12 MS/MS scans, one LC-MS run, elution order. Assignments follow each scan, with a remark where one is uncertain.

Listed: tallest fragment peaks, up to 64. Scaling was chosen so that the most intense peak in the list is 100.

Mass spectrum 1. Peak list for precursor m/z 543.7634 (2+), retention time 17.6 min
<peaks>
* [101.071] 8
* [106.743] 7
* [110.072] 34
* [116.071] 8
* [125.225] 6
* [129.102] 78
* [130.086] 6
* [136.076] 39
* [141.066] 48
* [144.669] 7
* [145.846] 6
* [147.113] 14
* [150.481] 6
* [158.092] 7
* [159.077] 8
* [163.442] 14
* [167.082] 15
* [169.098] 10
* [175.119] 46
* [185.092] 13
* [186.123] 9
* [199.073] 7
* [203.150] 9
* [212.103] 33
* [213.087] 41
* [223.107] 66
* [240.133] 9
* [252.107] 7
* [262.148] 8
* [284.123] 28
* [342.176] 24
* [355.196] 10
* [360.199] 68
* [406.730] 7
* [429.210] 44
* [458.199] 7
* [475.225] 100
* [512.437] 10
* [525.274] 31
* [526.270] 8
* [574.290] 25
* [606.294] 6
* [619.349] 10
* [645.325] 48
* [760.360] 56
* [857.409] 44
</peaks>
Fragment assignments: y1 +R 175.119 | y3 +GQ 360.199 | y4 +N(+0.98) 475.225 | y5 +V 574.290 | y6 +A 645.325 | y7 +D 760.360 | y8 +P 857.409 | y8++ 429.210 | b2 +GT 159.077 | y1-NH3 158.092 | y4-NH3 458.199 | b2-H2O 141.066 | b3-H2O 212.103 | int(AP) 169.098 | int(PD-CO) 185.092 | int(PD) 213.087 | int(APD) 284.123 | immonium Q 101.071
Proposed sequence: GTAPDAVN(+0.98)GQR (99%)
Calculated monoisotopic mass: 1085.5102 Da
Explained intensity: 58%
Cleavages seen: 8 of 10

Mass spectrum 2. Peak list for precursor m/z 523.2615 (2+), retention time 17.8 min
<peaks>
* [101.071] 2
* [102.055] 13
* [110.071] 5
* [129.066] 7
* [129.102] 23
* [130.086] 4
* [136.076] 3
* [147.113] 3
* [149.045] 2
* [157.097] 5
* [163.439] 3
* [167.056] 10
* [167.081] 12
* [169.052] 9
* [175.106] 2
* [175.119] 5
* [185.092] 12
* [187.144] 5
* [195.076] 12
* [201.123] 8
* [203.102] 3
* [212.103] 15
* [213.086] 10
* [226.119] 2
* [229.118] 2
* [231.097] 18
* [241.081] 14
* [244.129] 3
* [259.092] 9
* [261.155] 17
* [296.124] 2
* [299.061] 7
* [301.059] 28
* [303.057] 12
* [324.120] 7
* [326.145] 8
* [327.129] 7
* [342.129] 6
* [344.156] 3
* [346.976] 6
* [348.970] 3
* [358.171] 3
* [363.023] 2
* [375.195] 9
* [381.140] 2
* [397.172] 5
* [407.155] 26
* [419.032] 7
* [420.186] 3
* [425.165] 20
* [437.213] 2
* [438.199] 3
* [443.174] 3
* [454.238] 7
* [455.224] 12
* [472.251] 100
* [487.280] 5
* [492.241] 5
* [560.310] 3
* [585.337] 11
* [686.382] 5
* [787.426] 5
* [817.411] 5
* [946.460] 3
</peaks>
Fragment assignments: y1 +K 147.113 | y2 +N 261.155 | y3 +N 375.195 | y4 +P 472.251 | y5 +I 585.337 | y6 +T 686.382 | y7 +T 787.426 | b2 +EE 259.092 | y1-H2O 129.102 | y1-NH3 130.086 | y2-NH3 244.129 | y3-NH3 358.171 | y4-H2O 454.238 | y4-NH3 455.224 | b2-H2O 241.081 | b3-H2O 342.129 | b4-H2O 443.174 | a1 102.055 | a2 231.097 | int(TT-CO) 175.106 | int(TT-H2O) 185.092 | int(TT) 203.102 | int(PN) 212.103 | int(PNN) 326.145
Proposed sequence: EETTIPNNK (99%)
Calculated monoisotopic mass: 1044.5088 Da
Explained intensity: 54%
Cleavages seen: 7 of 8
Specificity: one end was not made by the enzyme

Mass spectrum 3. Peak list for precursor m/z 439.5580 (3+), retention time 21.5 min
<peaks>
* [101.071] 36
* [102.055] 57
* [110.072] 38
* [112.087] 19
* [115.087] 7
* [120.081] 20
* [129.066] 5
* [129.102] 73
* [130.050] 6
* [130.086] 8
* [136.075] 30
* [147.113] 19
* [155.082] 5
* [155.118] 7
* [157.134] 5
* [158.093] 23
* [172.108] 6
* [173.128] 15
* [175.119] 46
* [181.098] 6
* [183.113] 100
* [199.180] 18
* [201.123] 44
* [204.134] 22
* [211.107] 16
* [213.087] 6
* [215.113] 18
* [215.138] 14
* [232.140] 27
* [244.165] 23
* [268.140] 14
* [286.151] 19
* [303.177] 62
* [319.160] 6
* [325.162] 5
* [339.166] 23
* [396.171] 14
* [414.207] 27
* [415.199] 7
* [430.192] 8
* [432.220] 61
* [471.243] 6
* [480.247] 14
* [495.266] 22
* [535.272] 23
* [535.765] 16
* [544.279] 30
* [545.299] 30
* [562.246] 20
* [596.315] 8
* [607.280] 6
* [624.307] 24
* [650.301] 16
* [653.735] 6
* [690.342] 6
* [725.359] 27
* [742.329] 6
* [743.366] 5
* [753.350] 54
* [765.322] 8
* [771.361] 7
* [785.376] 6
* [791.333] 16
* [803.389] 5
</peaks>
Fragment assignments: y1 +R 175.119 | y2 +G 232.140 | y3 +A 303.177 | y4 +E 432.220 | y5 +L 545.299 | y7 +EE 803.389 | y8++ +R 480.247 | y9++ +Q 544.279 | b6 771.361 | y1-NH3 158.093 | y2-NH3 215.113 | y3-NH3 286.151 | y4-H2O 414.207 | y7-H2O 785.376 | y8-H2O++ 471.243 | y9-H2O++ 535.272 | y9-NH3++ 535.765 | b2-H2O 211.107 | b3-H2O 339.166 | b4-H2O 495.266 | b5-H2O 624.307 | b6-H2O 753.350 | a1 102.055 | a2 201.123 | a6 743.366 | int(AG) 129.066 | immonium Q 101.071 | immonium R-NH3 112.087
Proposed sequence: EVQREELEAGR at M+1 (99%)
Calculated monoisotopic mass: 1314.6528 Da
Explained intensity: 55%
Cleavages seen: 8 of 10

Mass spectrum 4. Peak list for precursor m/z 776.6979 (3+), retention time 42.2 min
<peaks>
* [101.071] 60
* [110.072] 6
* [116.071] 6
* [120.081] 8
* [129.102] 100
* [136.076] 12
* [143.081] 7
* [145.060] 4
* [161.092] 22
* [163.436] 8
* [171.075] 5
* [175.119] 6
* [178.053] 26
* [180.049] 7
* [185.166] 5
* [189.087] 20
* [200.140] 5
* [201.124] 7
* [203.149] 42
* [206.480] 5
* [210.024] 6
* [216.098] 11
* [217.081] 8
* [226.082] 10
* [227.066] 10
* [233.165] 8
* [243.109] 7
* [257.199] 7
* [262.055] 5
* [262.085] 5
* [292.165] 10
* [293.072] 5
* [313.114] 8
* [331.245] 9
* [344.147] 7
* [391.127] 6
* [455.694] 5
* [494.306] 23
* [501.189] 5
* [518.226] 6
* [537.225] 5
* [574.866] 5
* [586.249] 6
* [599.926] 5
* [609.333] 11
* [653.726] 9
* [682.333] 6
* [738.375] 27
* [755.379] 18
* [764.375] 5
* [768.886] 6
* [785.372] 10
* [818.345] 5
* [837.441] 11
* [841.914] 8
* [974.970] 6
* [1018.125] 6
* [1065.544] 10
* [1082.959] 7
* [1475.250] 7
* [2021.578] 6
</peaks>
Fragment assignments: y3 +YK(+56.03)K 494.306 | y4 +D 609.333 | y5 +E 738.375 | y6 +V 837.441 | y8 +DL 1065.544 | b2 +TS 189.087 | b5 +QNS 518.226 | y1-H2O 129.102 | b2-H2O 171.075 | b5-NH3 501.189 | b18-NH3++ 1082.959 | a2 161.092 | int(VED) 344.147 | immonium Q 101.071 | immonium Y 136.076
Proposed sequence: TSQNSELNNM(+15.99)QDLVEDYK(+56.03)K (35%)

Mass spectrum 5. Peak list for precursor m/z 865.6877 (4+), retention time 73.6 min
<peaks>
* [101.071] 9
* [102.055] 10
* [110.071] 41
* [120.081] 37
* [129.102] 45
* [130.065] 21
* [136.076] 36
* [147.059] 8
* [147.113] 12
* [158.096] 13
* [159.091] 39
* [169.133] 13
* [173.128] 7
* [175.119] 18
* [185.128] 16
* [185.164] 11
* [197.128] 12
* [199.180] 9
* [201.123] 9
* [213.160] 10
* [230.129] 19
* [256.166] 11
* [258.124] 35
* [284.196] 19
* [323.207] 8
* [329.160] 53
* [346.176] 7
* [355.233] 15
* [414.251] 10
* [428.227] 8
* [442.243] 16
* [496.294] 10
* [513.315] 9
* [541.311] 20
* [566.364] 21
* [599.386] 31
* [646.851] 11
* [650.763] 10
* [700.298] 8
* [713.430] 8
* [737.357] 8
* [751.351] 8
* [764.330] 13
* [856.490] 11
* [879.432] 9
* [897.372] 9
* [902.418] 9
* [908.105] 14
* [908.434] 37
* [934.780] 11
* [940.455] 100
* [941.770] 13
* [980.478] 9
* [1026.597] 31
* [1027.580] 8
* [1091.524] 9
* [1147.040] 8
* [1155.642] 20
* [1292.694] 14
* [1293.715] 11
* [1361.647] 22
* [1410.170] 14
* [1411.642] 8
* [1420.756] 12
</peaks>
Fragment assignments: y1 +R 175.119 | y5 599.386 | y7 +QE 856.490 | y9 +GL 1026.597 | y10 +E 1155.642 | y11 +H 1292.694 | y11++ 646.851 | y12 +Q 1420.756 | y18++ 1091.524 | y23++ 1361.647 | y23+++ 908.105 | y24++ +P 1410.170 | y24+++ 940.455 | b2 +WA 258.124 | b3 +A 329.160 | b4 +L 442.243 | b5 +V 541.311 | y19-NH3++ 1147.040 | a2 230.129 | a4 414.251 | a5 513.315 | int(VP-CO) 169.133 | int(AL) 185.128 | int(LV-CO) 185.164 | int(VP) 197.128 | int(LV) 213.160 | int(AAL) 256.166 | int(ALV) 284.196 | int(AALV) 355.233 | immonium Q 101.071 | immonium E 102.055 | immonium H 110.071 | immonium Y 136.076 | immonium W 159.091 | y23+++ M+1 908.434
Proposed sequence: WAALVVPPGEEQSYTC[+71.0371]HVQHEGLQEPLTLR at M+1 (90%)

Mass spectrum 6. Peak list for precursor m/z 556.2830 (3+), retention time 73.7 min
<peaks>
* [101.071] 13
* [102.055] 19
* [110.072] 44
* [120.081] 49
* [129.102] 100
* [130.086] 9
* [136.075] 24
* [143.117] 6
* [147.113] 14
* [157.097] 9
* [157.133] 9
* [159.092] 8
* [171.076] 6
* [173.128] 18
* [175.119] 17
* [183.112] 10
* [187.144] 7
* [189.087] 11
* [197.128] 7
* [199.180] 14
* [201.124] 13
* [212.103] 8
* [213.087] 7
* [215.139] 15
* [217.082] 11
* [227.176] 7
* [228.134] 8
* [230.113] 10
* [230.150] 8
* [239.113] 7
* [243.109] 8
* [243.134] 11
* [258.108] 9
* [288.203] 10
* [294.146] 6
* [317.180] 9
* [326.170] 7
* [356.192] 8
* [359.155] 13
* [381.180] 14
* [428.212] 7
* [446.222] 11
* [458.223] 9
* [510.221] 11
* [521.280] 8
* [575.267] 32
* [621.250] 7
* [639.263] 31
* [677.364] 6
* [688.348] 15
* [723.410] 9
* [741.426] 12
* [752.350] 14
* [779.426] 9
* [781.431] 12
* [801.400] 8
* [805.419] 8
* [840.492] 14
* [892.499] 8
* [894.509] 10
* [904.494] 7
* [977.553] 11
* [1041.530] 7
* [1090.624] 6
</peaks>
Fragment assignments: y1 +K 147.113 | y2 +M(+15.99) 294.146 | y3 +S 381.180 | y4 +E 510.221 | y5 +E 639.263 | y6 +I 752.350 | b2 +VT 201.124 | b4 +QE 458.223 | b7 +LTE 801.400 | y1-H2O 129.102 | y1-NH3 130.086 | y2-CH4SO 230.150 | y3-CH4SO 317.180 | y4-CH4SO 446.222 | y5-CH4SO 575.267 | y5-H2O 621.250 | y6-CH4SO 688.348 | b2-H2O 183.112 | a2 173.128 | immonium Q 101.071 | immonium E 102.055
Proposed sequence: VTQELTELIEESM(+15.99)K at M+1 (99%)
Calculated monoisotopic mass: 1664.8179 Da
Explained intensity: 43%
Cleavages seen: 9 of 13

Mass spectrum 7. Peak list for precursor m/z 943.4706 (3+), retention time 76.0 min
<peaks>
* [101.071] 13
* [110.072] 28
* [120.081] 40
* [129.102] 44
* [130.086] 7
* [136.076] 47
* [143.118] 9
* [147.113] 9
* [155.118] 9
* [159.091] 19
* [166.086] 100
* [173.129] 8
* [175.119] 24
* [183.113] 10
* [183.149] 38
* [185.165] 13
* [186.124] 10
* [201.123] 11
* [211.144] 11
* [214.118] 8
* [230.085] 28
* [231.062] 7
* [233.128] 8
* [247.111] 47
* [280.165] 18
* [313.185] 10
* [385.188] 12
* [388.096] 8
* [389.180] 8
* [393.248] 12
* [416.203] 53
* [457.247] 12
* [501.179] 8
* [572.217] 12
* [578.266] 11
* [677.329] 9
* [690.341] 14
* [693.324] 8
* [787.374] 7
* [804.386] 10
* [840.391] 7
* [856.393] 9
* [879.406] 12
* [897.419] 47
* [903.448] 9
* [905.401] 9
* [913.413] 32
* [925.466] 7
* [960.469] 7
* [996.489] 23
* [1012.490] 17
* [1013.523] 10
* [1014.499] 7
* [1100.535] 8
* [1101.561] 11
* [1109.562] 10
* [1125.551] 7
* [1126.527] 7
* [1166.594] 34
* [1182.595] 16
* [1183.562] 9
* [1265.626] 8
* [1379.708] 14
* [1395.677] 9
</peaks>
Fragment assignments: y1 +R 175.119 | y6 693.324 | y7 +Y 856.393 | y8 +G 913.413 | y9 +V 1012.490 | y10 +L 1125.551 | y11 +G 1182.595 | y13 +NV 1395.677 | b2 +VM[+15.9949] 247.111 | b4 +PI 457.247 | b2-CH4SO 183.113 | b3-CH4SO 280.165 | b4-CH4SO 393.248 | b20-NH3++ 1109.562 | int(PSK) 313.185 | int(PIC[+71.0371]) 385.188 | int(PSKDYV) 690.341 | immonium Y 136.076 | immonium W 159.091
Proposed sequence: VM[+15.9949]PIC[+71.0371]LPSKDYVNVGLVGYVSGW[+31.9898]GR (35%)

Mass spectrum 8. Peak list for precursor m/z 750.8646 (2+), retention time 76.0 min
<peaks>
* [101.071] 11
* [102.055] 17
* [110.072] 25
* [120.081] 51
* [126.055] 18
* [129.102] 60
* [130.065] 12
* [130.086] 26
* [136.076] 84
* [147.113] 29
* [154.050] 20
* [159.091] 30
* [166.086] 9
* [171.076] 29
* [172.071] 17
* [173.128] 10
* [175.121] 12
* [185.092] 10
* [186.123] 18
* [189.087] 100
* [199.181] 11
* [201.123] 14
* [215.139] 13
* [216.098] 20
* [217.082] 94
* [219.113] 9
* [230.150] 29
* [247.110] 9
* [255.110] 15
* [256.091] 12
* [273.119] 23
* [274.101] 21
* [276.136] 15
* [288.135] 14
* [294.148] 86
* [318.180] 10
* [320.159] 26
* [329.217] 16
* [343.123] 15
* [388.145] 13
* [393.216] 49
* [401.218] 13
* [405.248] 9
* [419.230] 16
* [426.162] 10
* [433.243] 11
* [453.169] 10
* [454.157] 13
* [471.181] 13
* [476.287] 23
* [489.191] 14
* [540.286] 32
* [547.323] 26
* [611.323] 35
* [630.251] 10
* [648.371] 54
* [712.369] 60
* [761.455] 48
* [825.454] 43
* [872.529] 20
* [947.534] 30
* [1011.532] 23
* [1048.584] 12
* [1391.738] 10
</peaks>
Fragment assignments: y1 +K 147.113 | y2 +M(+15.99) 294.148 | y3 +V 393.216 | y4 +F 540.286 | y5 +A 611.323 | y6 +T 712.369 | y7 +L 825.454 | y8 +W 1011.532 | b2 +SE 217.082 | b3 +G 274.101 | b4 +N 388.145 | b5 +T 489.191 | y1-H2O 129.102 | y1-NH3 130.086 | y2-CH4SO 230.150 | y2-H2O 276.136 | y3-CH4SO 329.217 | y4-CH4SO 476.287 | y5-CH4SO 547.323 | y6-CH4SO 648.371 | y7-CH4SO 761.455 | y8-CH4SO 947.534 | y9-CH4SO 1048.584 | b3-H2O 256.091 | b5-H2O 471.181 | a2 189.087 | int(GN) 172.071 | int(LT) 215.139 | int(NT) 216.098 | int(AF) 219.113 | int(VM(+15.99)) 247.110 | int(GNT-H2O) 255.110 | int(GNT) 273.119 | int(TW) 288.135 | int(AFV) 318.180 | int(TAF) 320.159 | int(TWL) 401.218 | int(TAFV) 419.230 | int(LTAF) 433.243 | immonium E 102.055 | immonium F 120.081 | immonium W 159.091
Proposed sequence: SEGNTWLTAFVM(+15.99)K at M+1 (99%)
Calculated monoisotopic mass: 1498.7126 Da
Explained intensity: 77%
Cleavages seen: 11 of 12

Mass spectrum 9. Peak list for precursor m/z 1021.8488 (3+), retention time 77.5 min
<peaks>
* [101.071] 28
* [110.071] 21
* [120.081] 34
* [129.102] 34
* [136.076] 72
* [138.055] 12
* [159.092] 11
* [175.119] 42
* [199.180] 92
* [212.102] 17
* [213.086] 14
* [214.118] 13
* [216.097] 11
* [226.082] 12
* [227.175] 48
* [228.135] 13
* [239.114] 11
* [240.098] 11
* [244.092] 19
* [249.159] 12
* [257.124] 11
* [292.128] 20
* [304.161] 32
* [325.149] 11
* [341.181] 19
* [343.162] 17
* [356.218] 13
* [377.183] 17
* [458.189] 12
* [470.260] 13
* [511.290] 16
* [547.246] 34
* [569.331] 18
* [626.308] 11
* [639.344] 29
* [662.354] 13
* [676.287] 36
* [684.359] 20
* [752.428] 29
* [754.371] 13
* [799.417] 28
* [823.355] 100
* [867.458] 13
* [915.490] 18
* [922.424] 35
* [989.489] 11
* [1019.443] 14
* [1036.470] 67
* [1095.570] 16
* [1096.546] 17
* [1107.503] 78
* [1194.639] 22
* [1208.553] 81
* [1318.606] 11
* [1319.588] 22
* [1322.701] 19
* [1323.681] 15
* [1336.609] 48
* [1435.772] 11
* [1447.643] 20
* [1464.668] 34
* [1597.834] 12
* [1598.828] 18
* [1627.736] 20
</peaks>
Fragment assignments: y1 +R 175.119 | y2 +E 304.161 | y4 +NE 547.246 | y5 +E 676.287 | y6 +F 823.355 | y7 +V 922.424 | y8 +N 1036.470 | y9 +A 1107.503 | y10 +T 1208.553 | y11 +Q 1336.609 | y12 +Q 1464.668 | y13 +Y 1627.736 | b2 +LI 227.175 | b3 +E 356.218 | b4 +N 470.260 | b5 +V 569.331 | b6 +D 684.359 | b10 1095.570 | b11 +V 1194.639 | b12 +Q 1322.701 | b13 +L 1435.772 | b14 +Y 1598.828 | y8-NH3 1019.443 | y11-H2O 1318.606 | y11-NH3 1319.588 | y12-NH3 1447.643 | a2 199.180 | int(DP) 213.086 | int(NV) 214.118 | int(EN-CO) 216.097 | int(EN-H2O) 226.082 | int(VQ) 228.135 | int(EN) 244.092 | int(QQ) 257.124 | int(YQ) 292.128 | int(ENV-H2O) 325.149 | int(PDK) 341.181 | int(ENV) 343.162 | int(ENVD) 458.189 | int(PDKAV) 511.290 | int(PDKAVQ) 639.344 | immonium Q 101.071 | immonium F 120.081 | immonium Y 136.076
Proposed sequence: LIENVDPDKAVQLYQQTANVFENEER at M+1 (99%)
Calculated monoisotopic mass: 3061.4993 Da
Explained intensity: 80%
Cleavages seen: 20 of 25

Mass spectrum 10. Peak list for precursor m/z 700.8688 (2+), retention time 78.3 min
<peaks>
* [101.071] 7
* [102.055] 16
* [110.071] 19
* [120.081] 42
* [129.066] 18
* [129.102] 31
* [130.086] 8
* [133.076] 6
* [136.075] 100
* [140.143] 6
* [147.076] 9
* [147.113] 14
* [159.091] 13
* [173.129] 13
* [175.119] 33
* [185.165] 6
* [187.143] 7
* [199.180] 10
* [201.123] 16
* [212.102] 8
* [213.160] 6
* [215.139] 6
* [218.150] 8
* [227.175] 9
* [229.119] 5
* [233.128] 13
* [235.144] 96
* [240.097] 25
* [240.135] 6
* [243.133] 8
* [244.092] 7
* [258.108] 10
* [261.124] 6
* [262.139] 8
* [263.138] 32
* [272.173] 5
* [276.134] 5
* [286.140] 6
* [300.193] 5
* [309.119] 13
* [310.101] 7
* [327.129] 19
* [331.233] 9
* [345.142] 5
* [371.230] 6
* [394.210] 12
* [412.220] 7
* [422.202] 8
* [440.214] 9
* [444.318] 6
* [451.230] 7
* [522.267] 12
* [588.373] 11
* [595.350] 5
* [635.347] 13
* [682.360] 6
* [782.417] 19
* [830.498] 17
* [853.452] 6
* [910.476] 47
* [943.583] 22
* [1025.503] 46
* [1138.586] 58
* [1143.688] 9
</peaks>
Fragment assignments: y1 +R 175.119 | y3 +FE 451.230 | y4 +A 522.267 | y5 +L 635.347 | y6 +F 782.417 | y7 +A 853.452 | y8 +G 910.476 | y9 +N(+0.98) 1025.503 | y10 +L 1138.586 | b2 +YV 263.138 | a2 235.144 | int(GA-CO) 101.071 | int(GA) 129.066 | int(VL-CO) 185.165 | int(LN(+0.98)-CO) 201.123 | int(VL) 213.160 | int(LN(+0.98)) 229.119 | int(N(+0.98)GA) 244.092 | int(GAF) 276.134 | int(LN(+0.98)G) 286.140 | immonium E 102.055 | immonium F 120.081 | immonium Y 136.075
Proposed sequence: YVLN(+0.98)GAFLAFER (99%)
Calculated monoisotopic mass: 1399.7136 Da
Explained intensity: 59%
Cleavages seen: 9 of 11

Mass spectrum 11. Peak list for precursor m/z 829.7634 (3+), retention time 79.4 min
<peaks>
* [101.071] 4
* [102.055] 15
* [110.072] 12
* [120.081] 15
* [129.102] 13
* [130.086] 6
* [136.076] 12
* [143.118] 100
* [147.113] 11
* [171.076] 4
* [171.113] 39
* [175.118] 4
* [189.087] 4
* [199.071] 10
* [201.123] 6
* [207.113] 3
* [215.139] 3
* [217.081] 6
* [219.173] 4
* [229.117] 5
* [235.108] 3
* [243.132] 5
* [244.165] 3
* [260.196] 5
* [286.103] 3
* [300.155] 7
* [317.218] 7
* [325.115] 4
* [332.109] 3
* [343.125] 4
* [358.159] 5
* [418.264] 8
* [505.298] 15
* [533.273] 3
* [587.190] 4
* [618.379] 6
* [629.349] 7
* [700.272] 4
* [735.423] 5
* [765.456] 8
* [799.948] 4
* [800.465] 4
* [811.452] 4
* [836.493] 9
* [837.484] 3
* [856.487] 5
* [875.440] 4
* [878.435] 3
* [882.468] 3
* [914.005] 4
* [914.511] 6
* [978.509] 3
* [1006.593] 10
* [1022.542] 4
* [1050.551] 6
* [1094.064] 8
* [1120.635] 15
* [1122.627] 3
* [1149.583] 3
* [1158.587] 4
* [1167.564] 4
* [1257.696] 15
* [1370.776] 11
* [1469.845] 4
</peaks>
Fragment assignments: y1 +K 147.113 | y2 +L 260.196 | y3 +G 317.218 | y4 +T 418.264 | y5 +S 505.298 | y6 +I 618.379 | y7 +F 765.456 | y8 +A 836.493 | y10 +GL 1006.593 | y11 +N 1120.635 | y12 +H 1257.696 | y12++ 629.349 | y13 +L 1370.776 | y14 +V 1469.845 | y14++ 735.423 | y15++ +E 799.948 | y16++ +L 856.487 | y17++ +D 914.005 | y20++ +GSE 1050.551 | y21++ +S 1094.064 | y22++ +E 1158.587 | b2 +GI 171.113 | b3 +E 300.155 | y1-H2O 129.102 | y1-NH3 130.086 | y4-NH3++ 201.123 | y22-H2O++ 1149.583 | a2 143.118 | int(ST-H2O) 171.076 | int(ST) 189.087 | int(ES-H2O) 199.071 | int(IE-CO) 215.139 | int(ES) 217.081 | int(DL) 229.117 | int(IE) 243.132 | int(SED) 332.109 | int(EDL) 358.159 | immonium E 102.055 | immonium H 110.072 | immonium F 120.081 | y17++ M+1 914.511
Proposed sequence: GIESGSEDLEVLHNGLAFISTGLK at M+1 (99%)
Calculated monoisotopic mass: 2485.2700 Da
Explained intensity: 82%
Cleavages seen: 19 of 23

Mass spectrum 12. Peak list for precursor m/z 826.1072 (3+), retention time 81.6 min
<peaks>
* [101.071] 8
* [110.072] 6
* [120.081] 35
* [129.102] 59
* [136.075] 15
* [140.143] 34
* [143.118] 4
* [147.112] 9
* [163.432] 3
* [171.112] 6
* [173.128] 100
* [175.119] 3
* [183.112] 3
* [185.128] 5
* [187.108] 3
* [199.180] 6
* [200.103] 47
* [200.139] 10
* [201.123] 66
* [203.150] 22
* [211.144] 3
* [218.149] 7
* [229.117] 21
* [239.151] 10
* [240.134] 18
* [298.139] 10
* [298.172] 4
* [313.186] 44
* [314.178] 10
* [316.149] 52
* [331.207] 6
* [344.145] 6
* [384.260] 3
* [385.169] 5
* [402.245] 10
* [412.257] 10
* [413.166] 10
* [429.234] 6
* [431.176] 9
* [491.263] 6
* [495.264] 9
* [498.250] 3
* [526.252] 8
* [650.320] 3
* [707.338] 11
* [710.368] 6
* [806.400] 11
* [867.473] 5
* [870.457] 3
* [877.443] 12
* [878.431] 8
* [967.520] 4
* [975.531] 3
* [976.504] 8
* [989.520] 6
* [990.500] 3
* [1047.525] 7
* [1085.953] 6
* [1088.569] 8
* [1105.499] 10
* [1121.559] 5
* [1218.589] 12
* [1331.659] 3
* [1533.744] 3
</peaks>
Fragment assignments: y1 +K 147.112 | y2 +A 218.149 | y4 +C[+71.0371]V 491.263 | y6 +TD 707.338 | y7 +V 806.400 | y8 +A 877.443 | y9 +V 976.504 | b2 +AQ 200.103 | b3 +L 313.186 | b4 +V 412.257 | y1-H2O 129.102 | y2-H2O 200.139 | y2-NH3 201.123 | a4 384.260 | int(SVE-H2O) 298.139 | int(SVE) 316.149 | immonium Q 101.071 | immonium F 120.081
Proposed sequence: AQLVPLSASVSVEFAVAVTDC[+71.0371]VAK at M+1 (90%)

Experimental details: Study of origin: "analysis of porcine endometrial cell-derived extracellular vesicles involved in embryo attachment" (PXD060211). The material is from Sus scrofa domesticus. Sample conditions: strain: primary endometrial cells; material: extracellular vesicles from cell culture medium; medium: DMEM without fetal bovine serum. The protease used was trypsin. Measured on Q Exactive.